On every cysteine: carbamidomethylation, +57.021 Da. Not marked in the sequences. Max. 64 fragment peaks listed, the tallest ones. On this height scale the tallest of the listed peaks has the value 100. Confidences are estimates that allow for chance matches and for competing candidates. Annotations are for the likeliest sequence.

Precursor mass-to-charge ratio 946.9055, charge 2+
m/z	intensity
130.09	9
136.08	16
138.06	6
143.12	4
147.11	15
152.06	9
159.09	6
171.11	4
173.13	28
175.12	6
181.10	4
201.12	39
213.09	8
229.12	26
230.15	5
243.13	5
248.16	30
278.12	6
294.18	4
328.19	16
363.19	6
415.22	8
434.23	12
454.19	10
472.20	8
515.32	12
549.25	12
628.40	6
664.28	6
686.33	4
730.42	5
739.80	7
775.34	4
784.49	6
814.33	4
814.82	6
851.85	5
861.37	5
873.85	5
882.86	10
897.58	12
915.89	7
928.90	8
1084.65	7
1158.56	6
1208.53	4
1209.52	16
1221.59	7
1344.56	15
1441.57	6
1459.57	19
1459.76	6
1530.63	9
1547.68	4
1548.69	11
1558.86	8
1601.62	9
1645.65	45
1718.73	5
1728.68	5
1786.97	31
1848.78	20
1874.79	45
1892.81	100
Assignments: [(147.11, "y1 +K"), (248.16, "y2 +T"), (363.19, "y3 +D"), (434.23, "y4 +A"), (549.25, "y5 +D"), (664.28, "y6 +D"), (739.80, "y13^2"), (201.12, "b2 +SI"), (415.22, "b4 +VD"), (1344.56, "b12"), (1530.63, "b14 +DA"), (1645.65, "b15 +D"), (130.09, "y1-NH3"), (230.15, "y2-H2O"), (1441.57, "b13-H2O"), (1728.68, "b16-H2O"), (173.13, "a2"), (1892.81, "precursor"), (328.19, "int(IVD)"), (136.08, "imm Y")]
Likeliest peptide: SIVDLYTGNVEDDADTK, carrying a calcium ion in place of two protons (+37.947 Da) at an undetermined site
Certainty: probable
Source protein: ERO1-like protein beta (Ero1b, Q8R2E9) | Species: Mus musculus | Precursor neutral mass: 1891.796 Da

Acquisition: The sample was taken from Mus musculus. Experimental condition: strain: NOD; material: pancreatic islets. Protein digestion was performed with trypsin. Acquired on timsTOF. The software merged each recognised isotope cluster into one peak at charge 1.